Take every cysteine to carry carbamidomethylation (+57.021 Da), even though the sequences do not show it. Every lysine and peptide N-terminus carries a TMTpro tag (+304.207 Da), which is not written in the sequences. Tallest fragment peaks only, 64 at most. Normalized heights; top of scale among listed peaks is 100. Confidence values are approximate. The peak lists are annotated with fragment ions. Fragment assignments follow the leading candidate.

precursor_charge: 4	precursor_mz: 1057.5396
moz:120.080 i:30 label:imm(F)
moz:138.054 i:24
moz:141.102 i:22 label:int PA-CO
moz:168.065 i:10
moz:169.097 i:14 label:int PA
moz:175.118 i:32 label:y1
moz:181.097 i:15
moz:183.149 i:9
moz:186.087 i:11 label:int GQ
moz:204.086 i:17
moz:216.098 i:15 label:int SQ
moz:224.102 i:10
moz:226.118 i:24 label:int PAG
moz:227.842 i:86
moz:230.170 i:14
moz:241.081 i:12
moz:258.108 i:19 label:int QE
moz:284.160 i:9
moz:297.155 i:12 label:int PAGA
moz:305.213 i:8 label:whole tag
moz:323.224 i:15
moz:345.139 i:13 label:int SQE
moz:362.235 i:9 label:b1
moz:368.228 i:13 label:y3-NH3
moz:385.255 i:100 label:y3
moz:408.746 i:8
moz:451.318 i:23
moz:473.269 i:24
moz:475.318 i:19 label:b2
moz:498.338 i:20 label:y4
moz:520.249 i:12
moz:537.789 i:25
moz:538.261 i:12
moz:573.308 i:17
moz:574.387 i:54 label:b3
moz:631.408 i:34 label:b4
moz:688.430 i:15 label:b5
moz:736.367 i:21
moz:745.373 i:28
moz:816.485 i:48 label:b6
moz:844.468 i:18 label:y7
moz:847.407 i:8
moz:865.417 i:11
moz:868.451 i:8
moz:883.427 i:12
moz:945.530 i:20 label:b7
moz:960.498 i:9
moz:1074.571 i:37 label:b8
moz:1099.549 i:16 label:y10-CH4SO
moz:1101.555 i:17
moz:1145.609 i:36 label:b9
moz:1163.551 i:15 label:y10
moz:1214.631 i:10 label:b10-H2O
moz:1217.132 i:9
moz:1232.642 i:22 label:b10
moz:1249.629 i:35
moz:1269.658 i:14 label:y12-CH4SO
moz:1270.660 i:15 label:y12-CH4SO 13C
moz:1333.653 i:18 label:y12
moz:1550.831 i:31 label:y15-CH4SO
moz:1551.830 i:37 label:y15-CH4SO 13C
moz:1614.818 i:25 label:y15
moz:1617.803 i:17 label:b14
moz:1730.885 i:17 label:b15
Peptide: GLVGGQEEASQEAGLPAGAGPSPTFPALGIGM(ox)DSCVIPLR (prob. 0.90)
PTMs: oxidation on M32; Backbone bonds with an ion: 19 of 39; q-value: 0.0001; Protein's organism: Homo sapiens; Residues whose order the peaks leave open: Q11-G14, P16-F25, P26-L28, G29-I30, G31-D33, S34-V36, P38-L39

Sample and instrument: The sample was taken from Homo sapiens. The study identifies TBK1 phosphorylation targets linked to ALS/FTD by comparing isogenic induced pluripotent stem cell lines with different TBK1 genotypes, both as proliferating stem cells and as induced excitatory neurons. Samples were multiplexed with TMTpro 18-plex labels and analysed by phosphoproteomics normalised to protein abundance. Conditions of this sample: method: TMTpro 18-plex, Orbitrap HCD MS2. Proteins were subjected to digestion with trypsin. Acquired with HCD fragmentation.